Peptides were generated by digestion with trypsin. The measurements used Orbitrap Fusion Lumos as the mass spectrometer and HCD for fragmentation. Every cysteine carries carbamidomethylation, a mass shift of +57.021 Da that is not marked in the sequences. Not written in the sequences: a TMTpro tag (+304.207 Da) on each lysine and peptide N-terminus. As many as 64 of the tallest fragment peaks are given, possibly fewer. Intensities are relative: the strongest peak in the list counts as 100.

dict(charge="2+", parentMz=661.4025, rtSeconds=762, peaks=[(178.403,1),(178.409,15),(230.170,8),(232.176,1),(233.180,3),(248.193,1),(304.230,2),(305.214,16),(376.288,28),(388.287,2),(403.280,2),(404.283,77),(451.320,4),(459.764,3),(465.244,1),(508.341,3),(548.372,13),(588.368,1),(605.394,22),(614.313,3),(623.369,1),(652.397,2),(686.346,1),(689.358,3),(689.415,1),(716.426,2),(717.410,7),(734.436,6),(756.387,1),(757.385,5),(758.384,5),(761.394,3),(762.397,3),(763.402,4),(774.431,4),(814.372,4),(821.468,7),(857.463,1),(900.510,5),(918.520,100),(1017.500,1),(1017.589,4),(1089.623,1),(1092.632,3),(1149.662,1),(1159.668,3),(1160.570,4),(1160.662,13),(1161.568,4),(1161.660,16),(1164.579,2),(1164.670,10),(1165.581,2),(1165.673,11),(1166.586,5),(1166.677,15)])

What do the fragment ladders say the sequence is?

Precursor at m/z 661.4025 and 2+, hence neutral mass 1320.790 Da.

y-ion ladder, read starting at the C-terminus, from H2O plus a proton (19.018):
y1 451.320: +432.302 = K(+304.21)
y2 548.372: +97.052 = P
y3 605.394: +57.022 = G
y4 734.436: +129.042 = E
y5 821.468: +87.032 = S
y6 918.520: +97.052 = P
From the last y ion to the whole peptide (MH+): 403.28 = V with the terminal +304.21

From a start of one proton (1.007), the b ions read from the N-terminal end:
b1 404.283: +403.276 = V with the terminal +304.21
b3 588.368: +184.085 = perhaps P + S (order unknown)
b4 717.410: +129.042 = E
b5 774.431: +57.021 = G
From the final b ion to the full peptide (MH+, water subtracted): 529.36 = perhaps K(+304.21) + P (order unknown)

The spectrum is assigned to VPSEGPK, calculated mass 1320.790 Da.

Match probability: 99%
Peaks accounted for:
305.21	intact tag
376.29	a1
404.28	b1
451.32	y1
459.76	y6++
548.37	y2
588.37	b3
605.39	y3
652.40	parent-H2O++
689.42	a4
716.43	y4-H2O
717.41	b4
734.44	y4
774.43	b5
821.47	y5
900.51	y6-H2O
918.52	y6